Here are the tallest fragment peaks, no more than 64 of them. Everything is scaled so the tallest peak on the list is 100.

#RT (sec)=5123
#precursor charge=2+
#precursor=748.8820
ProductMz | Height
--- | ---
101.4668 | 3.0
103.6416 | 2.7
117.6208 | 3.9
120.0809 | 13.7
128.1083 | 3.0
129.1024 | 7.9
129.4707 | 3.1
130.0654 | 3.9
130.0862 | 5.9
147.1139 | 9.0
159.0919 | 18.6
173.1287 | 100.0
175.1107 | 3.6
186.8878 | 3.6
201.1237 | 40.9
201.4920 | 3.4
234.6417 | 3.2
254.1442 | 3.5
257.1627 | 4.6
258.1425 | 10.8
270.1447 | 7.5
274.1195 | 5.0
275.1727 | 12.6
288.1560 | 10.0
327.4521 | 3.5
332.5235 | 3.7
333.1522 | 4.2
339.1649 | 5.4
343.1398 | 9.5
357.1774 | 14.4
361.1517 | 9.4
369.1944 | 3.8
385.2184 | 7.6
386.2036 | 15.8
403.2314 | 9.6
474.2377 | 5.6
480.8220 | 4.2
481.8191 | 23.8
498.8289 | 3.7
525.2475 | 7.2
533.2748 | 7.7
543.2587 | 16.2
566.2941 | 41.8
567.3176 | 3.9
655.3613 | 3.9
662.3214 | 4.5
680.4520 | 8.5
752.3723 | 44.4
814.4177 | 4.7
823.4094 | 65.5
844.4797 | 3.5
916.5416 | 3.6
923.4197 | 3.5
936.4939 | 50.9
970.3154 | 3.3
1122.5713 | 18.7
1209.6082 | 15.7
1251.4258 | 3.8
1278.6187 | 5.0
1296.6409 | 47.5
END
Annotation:
y1: 147.1139
y2: 275.1727
y3: 403.2314
y4: 566.2941
y5: 752.3723
y6: 823.4094
y7: 936.4939
y8: 1122.5713
y9: 1209.6082
y10: 1296.6409
b2: 201.1237
b3: 288.1560
y1-H2O: 129.1024
y1-NH3: 130.0862
y2-H2O: 257.1627
y2-NH3: 258.1425
y3-H2O: 385.2184
y3-NH3: 386.2036
y10-H2O: 1278.6187
b3-H2O: 270.1447
b4-H2O: 357.1774
b5-H2O: 543.2587
a2: 173.1287
int SW: 274.1195
int SSW-H2O: 343.1398
int SSW: 361.1517
int ISSW: 474.2377
imm(W): 159.0919
Sequence: SISSWLAWYQQK [confident]
Modifications: none
Theoretical neutral mass: 1495.7460 Da
Backbone bonds with an ion: 10 of 11
Precursor neutral mass: 1495.749 Da

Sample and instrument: Material from Homo sapiens was analysed. The peptide ions were fragmented by HCD.